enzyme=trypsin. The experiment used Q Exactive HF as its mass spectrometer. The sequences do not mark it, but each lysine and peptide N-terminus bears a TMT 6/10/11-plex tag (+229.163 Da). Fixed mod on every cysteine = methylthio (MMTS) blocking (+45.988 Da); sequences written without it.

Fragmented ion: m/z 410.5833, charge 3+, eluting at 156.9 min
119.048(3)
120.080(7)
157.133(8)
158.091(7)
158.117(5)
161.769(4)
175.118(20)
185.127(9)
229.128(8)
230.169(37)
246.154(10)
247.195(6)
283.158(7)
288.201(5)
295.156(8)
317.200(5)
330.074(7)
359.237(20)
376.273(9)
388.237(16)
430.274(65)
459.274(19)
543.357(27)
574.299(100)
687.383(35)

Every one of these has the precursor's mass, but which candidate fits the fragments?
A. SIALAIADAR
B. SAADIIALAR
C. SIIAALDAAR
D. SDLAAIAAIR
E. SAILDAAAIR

B fits best.

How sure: near certain, 99%
Identified fragments:
157.13: IA-CO internal
158.09: y1-NH3
175.12: y1
185.13: IA internal
229.13: y2-NH3
230.17: intact tag
246.15: y2
317.20: b1
359.24: y3
388.24: b2
430.27: y4
459.27: b3
543.36: y5
574.30: b4
687.38: b5